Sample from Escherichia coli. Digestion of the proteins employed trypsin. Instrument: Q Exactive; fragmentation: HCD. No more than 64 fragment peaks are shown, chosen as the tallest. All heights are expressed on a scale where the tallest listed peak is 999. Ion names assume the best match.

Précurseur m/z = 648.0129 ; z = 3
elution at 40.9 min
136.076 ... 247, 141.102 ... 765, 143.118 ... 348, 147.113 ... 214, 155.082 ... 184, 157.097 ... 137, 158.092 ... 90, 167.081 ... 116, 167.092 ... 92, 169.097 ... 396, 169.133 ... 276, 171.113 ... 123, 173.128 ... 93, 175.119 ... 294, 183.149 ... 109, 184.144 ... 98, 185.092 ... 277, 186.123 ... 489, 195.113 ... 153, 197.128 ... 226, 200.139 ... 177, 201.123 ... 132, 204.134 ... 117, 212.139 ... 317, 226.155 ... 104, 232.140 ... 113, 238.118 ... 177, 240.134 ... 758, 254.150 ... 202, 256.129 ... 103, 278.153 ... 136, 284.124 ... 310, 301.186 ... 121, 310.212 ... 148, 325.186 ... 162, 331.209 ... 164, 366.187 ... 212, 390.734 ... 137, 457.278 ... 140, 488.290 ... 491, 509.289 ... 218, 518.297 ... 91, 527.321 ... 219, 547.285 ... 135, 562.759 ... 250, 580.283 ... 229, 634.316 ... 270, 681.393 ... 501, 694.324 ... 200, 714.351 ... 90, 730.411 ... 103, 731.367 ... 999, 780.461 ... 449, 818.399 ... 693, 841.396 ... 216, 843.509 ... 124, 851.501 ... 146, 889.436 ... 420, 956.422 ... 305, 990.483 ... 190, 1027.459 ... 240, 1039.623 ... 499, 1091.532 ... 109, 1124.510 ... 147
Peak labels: 158.092 is y1-NH3; 175.119 is y1; 186.123 is b1; 232.140 is y2; 238.118 is ASP-H2O internal; 254.150 is PGV internal; 256.129 is ASP internal; 325.186 is PGVA internal; 331.209 is y3; 366.187 is y7²⁺; 390.734 is b7²⁺; 518.297 is b10-H2O²⁺; 527.321 is b4; 547.285 is y5; 634.316 is y6; 681.393 is b6; 731.367 is y7; 780.461 is b7; 818.399 is y8; 851.501 is b8; 889.436 is y9; 990.483 is y10; 1091.532 is y11
Possible identities:
1) (cam)-KVEIPGVATTASPSSEVGR (0.75)
2) K(cam)VEIPGVATTASPSSEVGR (0.15)
Too few site-determining ions to place the modification firmly.
Protein: Protein YdgH (ydgH, P76177)
Location: 208-226
Neutral mass: 1941.017 Da